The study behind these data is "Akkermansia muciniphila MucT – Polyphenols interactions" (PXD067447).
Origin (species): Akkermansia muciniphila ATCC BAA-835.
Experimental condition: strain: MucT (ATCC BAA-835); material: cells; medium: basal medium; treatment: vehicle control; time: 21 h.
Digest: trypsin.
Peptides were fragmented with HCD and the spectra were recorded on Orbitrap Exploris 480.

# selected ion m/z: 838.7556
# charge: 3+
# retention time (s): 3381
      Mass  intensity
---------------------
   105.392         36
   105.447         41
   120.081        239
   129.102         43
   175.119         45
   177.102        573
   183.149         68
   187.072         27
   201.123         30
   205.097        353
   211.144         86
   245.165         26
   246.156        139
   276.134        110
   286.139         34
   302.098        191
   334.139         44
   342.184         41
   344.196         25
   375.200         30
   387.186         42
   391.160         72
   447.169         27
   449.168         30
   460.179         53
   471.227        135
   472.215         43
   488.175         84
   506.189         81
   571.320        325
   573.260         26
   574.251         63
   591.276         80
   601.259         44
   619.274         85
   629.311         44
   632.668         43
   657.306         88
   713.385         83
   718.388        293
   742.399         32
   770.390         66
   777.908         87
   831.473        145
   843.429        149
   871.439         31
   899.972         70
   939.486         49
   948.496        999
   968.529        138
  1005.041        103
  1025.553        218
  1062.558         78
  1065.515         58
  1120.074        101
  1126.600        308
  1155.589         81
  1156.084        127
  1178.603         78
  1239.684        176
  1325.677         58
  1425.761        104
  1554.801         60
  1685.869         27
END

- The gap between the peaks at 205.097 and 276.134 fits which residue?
  The distance between the peaks is 71.037, which fits the residue mass of alanine (A), 71.037.

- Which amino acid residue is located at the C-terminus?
  It is arginine (R).

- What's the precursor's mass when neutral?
  Result 2513.245 Da; calc: (m/z − 1.00728) × 3.

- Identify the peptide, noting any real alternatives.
  GFADDLPLMEWLTGHIFPVEAR (prob. 99%)

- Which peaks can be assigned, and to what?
  175.119 -> y1, 246.156 -> y2, 375.200 -> y3, 571.320 -> y5, 718.388 -> y6, 831.473 -> y7, 968.529 -> y8, 1025.553 -> y9, 1126.600 -> y10, 1239.684 -> y11, 1425.761 -> y12, 713.385 -> y12++, 1554.801 -> y13, 777.908 -> y13++, 843.429 -> y14++, 899.972 -> y15++, 948.496 -> y16++, 1005.041 -> y17++, 1062.558 -> y18++, 1120.074 -> y19++, 1155.589 -> y20++, 205.097 -> b2, 276.134 -> b3, 391.160 -> b4, 506.189 -> b5, 619.274 -> b6, 939.486 -> y16-H2O++, 488.175 -> b5-H2O, 601.259 -> b6-H2O, 177.102 -> a2, 591.276 -> a6, 183.149 -> int LP-CO, 187.072 -> int AD, 211.144 -> int LP, 302.098 -> int ADD, 334.139 -> int FAD, 342.184 -> int PLM, 344.196 -> int FPV, 447.169 -> int MEW, 449.168 -> int FADD, 471.227 -> int PLME, 657.306 -> int PLMEW, 770.390 -> int PLMEWL, 120.081 -> imm F, 1156.084 -> y20++ 13C

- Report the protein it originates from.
  Amidohydrolase (Amuc_1688, B2UM62), residues 81 to 102.

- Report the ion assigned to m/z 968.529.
  The peak at m/z 968.529 is y8: the last 8 residues (HIFPVEAR), charge 1+.

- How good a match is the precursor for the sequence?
  Calculation gives m/z 838.7544, hence an error of +1.5 ppm.

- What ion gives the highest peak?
  The ion y16++ gives the peak at m/z 948.496; it corresponds to the last 16 residues (PLMEWLTGHIFPVEAR), charge 2+.